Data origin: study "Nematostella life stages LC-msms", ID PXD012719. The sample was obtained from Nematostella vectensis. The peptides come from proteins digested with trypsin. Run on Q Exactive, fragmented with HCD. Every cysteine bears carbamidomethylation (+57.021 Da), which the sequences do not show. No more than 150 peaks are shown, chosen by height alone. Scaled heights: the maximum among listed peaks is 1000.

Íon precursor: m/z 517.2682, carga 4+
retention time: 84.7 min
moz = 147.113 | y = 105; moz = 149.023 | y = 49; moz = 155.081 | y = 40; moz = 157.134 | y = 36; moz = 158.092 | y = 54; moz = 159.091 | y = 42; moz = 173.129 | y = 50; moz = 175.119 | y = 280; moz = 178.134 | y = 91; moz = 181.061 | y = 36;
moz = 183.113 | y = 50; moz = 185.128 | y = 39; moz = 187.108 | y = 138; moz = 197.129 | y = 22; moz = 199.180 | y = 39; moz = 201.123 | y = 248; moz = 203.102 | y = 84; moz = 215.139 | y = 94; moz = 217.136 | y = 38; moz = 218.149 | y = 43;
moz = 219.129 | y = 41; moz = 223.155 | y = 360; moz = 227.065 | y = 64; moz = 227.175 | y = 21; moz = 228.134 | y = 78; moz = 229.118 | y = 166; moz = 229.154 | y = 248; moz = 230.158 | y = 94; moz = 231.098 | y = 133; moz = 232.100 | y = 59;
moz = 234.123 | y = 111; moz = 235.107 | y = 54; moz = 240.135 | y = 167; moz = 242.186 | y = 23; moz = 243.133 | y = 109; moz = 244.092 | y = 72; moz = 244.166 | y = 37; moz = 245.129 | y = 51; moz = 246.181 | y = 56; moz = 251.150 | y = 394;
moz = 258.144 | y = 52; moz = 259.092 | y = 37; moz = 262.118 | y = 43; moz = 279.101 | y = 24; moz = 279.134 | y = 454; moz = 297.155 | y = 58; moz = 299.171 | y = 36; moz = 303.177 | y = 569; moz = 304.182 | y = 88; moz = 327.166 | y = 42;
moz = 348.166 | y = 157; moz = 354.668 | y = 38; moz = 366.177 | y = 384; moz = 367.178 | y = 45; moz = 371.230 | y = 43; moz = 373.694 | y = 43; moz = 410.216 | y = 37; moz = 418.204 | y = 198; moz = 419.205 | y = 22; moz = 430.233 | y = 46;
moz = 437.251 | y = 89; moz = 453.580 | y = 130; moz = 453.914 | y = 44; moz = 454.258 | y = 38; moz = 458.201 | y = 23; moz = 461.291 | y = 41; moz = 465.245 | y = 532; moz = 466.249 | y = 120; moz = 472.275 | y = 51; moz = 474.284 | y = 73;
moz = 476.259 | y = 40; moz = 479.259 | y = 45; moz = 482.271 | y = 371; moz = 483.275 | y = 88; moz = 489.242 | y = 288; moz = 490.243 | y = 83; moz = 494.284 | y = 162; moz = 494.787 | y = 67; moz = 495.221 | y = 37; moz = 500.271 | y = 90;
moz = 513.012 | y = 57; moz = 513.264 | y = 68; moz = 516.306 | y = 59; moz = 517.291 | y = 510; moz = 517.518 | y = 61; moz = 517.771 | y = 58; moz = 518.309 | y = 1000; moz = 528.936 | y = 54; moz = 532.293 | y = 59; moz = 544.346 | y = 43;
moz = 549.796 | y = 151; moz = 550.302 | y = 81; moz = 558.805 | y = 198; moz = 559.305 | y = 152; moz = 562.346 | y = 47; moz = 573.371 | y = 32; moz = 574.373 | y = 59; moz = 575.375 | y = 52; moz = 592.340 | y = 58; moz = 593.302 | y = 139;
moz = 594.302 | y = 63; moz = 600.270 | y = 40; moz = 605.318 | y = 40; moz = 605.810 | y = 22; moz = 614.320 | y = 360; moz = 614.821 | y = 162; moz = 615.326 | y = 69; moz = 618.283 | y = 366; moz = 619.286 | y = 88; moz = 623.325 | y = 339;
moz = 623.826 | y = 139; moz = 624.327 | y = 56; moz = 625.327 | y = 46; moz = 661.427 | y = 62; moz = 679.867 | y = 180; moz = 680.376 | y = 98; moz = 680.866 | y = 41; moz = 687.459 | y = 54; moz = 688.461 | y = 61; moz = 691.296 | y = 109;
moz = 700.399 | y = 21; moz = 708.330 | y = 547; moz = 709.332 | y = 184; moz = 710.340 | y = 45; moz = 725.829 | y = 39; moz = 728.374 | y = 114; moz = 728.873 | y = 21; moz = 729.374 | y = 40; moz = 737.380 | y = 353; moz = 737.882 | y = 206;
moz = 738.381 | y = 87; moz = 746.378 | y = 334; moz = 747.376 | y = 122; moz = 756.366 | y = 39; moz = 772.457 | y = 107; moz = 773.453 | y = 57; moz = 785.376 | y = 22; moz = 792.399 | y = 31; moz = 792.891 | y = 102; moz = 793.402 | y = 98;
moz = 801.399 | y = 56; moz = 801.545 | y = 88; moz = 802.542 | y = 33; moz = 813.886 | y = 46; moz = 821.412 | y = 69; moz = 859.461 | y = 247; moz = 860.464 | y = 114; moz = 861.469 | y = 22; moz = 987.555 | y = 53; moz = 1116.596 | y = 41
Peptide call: HIDVQDLEEKLKEADGAR (99%)
Mods: none | Chemical formula: C87H144N26O32 | Calculated mass: 2065.0440 Da | Mass error: -0.1 ppm | Share of listed intensity explained: 63% | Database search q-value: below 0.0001 | From protein: Aminotransferase class I/classII large domain-containing protein (NEMVEDRAFT_v1g113623, A7SCT4) | Location: 169-186 | Residues the ladder does not order: H1-I2, G16-A17
Annotated peaks: 175.119 is y1, 303.177 is y3, 418.204 is y4, 489.242 is y5, 618.283 is y6, 746.378 is y7, 373.694 is y7++, 859.461 is y8, 430.233 is y8++, 987.555 is y9, 494.284 is y9++, 1116.596 is y10, 558.805 is y10++, 623.325 is y11++, 679.867 is y12++, 453.580 is y12+++, 737.380 is y13++, 251.150 is b2, 366.177 is b3, 465.245 is b4, 593.302 is b5, 297.155 is b5++, 708.330 is b6, 354.668 is b6++, 821.412 is b7, 158.092 is y1-NH3, 600.270 is y6-H2O, 728.374 is y7-H2O, 549.796 is y10-H2O++, 614.320 is y11-H2O++, 792.399 is y14-H2O++, 792.891 is y14-NH3++, 348.166 is b3-H2O, 223.155 is a2, 437.251 is a4, 513.012 is p-NH3++++, 201.123 is int. ID-CO, 215.139 is int. LE-CO, 228.134 is int. VQ, 229.118 is int. ID, 231.098 is int. EE-CO, 240.135 is int. EK-H2O, 242.186 is int. KL, 243.133 is int. LE, 244.092 is int. QD, 258.144 is int. EK, 259.092 is int. EE, 371.230 is int. EKL, 500.271 is int. LEEK, 304.182 is y3 isotope, 367.178 is b3 isotope, 419.205 is y4 isotope, 453.914 is y12+++ isotope, 466.249 is b4 isotope, 490.243 is y5 isotope, 494.787 is y9++ isotope, 513.264 is p-NH3++++ isotope, 550.302 is y10-H2O++ isotope, 559.305 is y10++ isotope, 594.302 is b5 isotope, 614.821 is y11-H2O++ isotope, 615.326 is y11-H2O++ 2nd isotope, 619.286 is y6 isotope, 623.826 is y11++ isotope, 624.327 is y11++ 2nd isotope, 709.332 is b6 isotope, 710.340 is b6 2nd isotope, 729.374 is y7-H2O isotope, 737.882 is y13++ isotope, 738.381 is y13++ 2nd isotope, 747.376 is y7 isotope, 860.464 is y8 isotope, 861.469 is y8 2nd isotope